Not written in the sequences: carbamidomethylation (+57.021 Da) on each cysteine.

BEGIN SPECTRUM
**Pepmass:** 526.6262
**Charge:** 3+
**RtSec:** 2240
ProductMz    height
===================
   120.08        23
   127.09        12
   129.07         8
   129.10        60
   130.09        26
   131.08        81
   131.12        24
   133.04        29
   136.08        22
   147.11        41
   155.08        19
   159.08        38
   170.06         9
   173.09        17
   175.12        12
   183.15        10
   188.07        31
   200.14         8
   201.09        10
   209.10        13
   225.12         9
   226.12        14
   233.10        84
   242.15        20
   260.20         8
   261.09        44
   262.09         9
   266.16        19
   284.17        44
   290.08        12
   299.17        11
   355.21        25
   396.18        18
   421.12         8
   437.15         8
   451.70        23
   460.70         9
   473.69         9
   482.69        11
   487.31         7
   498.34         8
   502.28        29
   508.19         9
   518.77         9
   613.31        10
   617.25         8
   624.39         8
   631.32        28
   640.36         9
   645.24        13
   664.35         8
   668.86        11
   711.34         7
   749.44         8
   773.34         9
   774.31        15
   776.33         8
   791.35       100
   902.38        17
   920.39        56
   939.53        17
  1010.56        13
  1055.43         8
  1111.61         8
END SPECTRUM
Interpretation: LQGPATASEVHQVLK
Probability: 90%
Modified residues: none; Elemental formula: C69H116N20O22; Monoisotopic mass: 1576.8573 Da; Cleavages seen: 8 of 14; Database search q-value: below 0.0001; Precursor neutral mass: 1576.857 Da; Residues the ladder does not order: L1-Q2, P4-A5, S8-V10, H11-V13
Ions assigned:
  147.11 y1
  260.20 y2
  624.39 y5
  939.53 y8
  1010.56 y9
  1111.61 y10
  640.36 y12²⁺
  668.86 y13²⁺
  242.15 b2
  299.17 b3
  129.10 y1-H2O
  130.09 y1-NH3
  225.12 b2-NH3

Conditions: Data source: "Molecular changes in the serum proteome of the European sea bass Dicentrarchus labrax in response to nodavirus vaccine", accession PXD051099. Species sampled: Dicentrarchus labrax. Experimental condition: material: blood serum. The peptides come from proteins digested with trypsin. Spectra were acquired on Orbitrap Exploris 480.